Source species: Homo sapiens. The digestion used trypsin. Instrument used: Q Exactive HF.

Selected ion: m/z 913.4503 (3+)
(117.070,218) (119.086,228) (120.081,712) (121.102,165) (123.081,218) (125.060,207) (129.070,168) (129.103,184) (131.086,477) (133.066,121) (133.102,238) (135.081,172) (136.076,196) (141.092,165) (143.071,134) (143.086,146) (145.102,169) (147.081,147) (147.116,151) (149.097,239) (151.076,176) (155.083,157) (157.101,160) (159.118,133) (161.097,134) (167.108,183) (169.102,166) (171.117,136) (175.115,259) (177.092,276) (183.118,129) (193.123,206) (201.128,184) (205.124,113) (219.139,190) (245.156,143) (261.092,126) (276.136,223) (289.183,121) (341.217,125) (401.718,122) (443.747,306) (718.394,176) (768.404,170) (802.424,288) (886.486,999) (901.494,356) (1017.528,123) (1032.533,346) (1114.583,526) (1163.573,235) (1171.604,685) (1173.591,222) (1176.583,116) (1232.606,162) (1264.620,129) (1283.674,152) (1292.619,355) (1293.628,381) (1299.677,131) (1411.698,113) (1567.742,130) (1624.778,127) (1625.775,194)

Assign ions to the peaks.
718.394 (y6) | 886.486 (y8 +PA) | 443.747 (y8²⁺) | 1017.528 (y9 +M) | 1114.583 (y10 +P) | 1171.604 (y11 +G) | 1299.677 (y12 +Q) | 802.424 (b6) | 401.718 (b6²⁺) | 901.494 (b7 +V) | 1032.533 (b8 +M) | 1163.573 (b9 +M) | 1292.619 (b10 +E) | 1567.742 (b12 +FQ) | 1624.778 (b13 +G) | 1264.620 (a10) | 120.081 (F immonium) | 1293.628 (b10 isotope) | 1625.775 (b13 isotope)

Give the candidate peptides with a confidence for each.
RFQLQEVMMEFQGPMPAGMLIER, probability 99%